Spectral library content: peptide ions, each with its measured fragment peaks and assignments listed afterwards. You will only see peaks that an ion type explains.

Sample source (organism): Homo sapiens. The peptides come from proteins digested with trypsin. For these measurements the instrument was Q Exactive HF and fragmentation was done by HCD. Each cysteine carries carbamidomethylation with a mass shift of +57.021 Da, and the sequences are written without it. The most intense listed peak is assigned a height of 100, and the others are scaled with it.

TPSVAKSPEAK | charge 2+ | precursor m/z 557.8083
84.045 29 imm(E-H2O)
84.081 99 imm(K-NH3)
102.055 23 imm(E)
129.102 100 y1-H2O
130.086 41 y1-NH3
147.113 80 y1
171.113 53 a2
199.107 62 b2
218.149 75 y2
286.138 23 b3
444.243 18 y4
531.271 41 y5
730.405 50 y7
829.476 25 y8
916.504 45 y9
How sure: 0.99

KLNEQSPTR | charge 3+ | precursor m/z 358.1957
84.045 88 imm(E-H2O)
84.081 100 imm(K-NH3)
86.097 69 imm(L/I)
101.071 18 imm(Q)
102.055 27 imm(E)
112.087 7 imm(R-NH3)
158.092 7 y1-NH3
175.119 58 y1
187.112 14 y3(2+)
276.167 30 y2
339.203 7 b3-NH3
355.207 7 y3-H2O
373.219 99 y3
460.251 34 y4
485.271 9 b4
How sure: 0.99

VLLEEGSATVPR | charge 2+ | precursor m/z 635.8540
175.119 26 y1
185.165 94 a2
199.180 21 LL-CO internal
213.159 100 b2
215.139 19 LE-CO internal
227.176 15 LL internal
243.134 27 LE internal
255.148 15 y2-NH3
272.172 45 y2
326.244 12 b3
472.287 12 y4
543.325 14 y5
630.354 17 y6
687.377 64 y7
798.402 10 y8-H2O
816.420 73 y8
945.460 77 y9
1058.547 72 y10
How sure: 0.99

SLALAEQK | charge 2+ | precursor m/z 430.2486
84.045 13 imm(E-H2O)
84.081 12 imm(K-NH3)
86.097 69 imm(L/I)
101.071 7 imm(Q)
102.055 22 imm(E)
129.103 25 y1-H2O
130.086 10 y1-NH3
147.113 24 y1
157.133 8 LA-CO internal
173.093 11 AE-CO internal
173.128 100 a2
183.076 14 AE-H2O internal
185.128 10 LA internal
201.087 8 AE internal
201.123 30 b2
257.160 6 y2-H2O
258.145 7 y2-NH3
272.160 8 b3
275.172 8 y2
386.204 6 y3-H2O
475.249 13 y4
588.333 7 y5
659.373 16 y6
How sure: 0.99

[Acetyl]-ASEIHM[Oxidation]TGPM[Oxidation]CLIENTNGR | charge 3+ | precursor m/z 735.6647
175.119 23 y1
215.138 21 EI-CO internal
217.082 20 SE internal
232.140 17 y2
243.133 16 EI internal
312.118 18 b3-H2O
330.128 21 b3
405.125 15 PM[Oxidation]C internal
447.231 13 y4
561.274 49 y5
673.289 14 y6-NH3
690.318 100 y6
727.303 12 b6
786.372 12 y7-NH3
803.399 91 y7
828.363 18 b7
885.371 58 b8
916.490 23 y8
1076.515 30 y9
1129.468 19 b10
How sure: 0.99